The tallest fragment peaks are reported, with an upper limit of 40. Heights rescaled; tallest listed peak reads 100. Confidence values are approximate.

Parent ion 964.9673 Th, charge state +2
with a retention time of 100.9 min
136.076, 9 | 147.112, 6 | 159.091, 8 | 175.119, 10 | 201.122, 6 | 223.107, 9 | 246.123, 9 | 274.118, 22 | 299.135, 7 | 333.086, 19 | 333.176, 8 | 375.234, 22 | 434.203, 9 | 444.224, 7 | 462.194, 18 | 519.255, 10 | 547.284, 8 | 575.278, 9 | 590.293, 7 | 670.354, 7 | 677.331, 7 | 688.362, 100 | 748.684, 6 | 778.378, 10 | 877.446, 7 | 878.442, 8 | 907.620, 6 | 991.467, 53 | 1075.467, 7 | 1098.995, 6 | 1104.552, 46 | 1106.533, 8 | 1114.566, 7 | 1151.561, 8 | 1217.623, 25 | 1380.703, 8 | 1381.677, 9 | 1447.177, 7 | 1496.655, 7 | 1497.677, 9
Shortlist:
  SYPSNYLISTDPTDLSR, fairly high
Modifications: none | Molecular formula: C84H129N21O31 | Mass error: +1.9 ppm | Intensity explained: 55% | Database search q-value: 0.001 | Neutral mass: 1927.920 Da | Order taken from the database: S1-N5, Y6-L7, S9-D11, P12-D14, L15-S16
Interpreted peaks: y1 175.119 | y3 375.234 | y6 688.362 | y9 991.467 | y10 1104.552 | y12 1380.703 | y6-H2O 670.354 | a2 223.107 | int(IS) 201.122 | int(PSN) 299.135 | int(YPSN) 462.194 | int(PSNYL) 575.278 | immonium Y 136.076

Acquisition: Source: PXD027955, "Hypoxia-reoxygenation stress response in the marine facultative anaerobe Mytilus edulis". Taxonomy: Mytilus edulis. Recorded for this sample: material: digestive gland mitochondria; extract: phosphoprotein enrichment; treatment: hypoxia-reoxygenation (10 min anoxia, 15 min reoxygenation). The proteins were cleaved with trypsin. Tandem mass spectra were obtained on Q Exactive.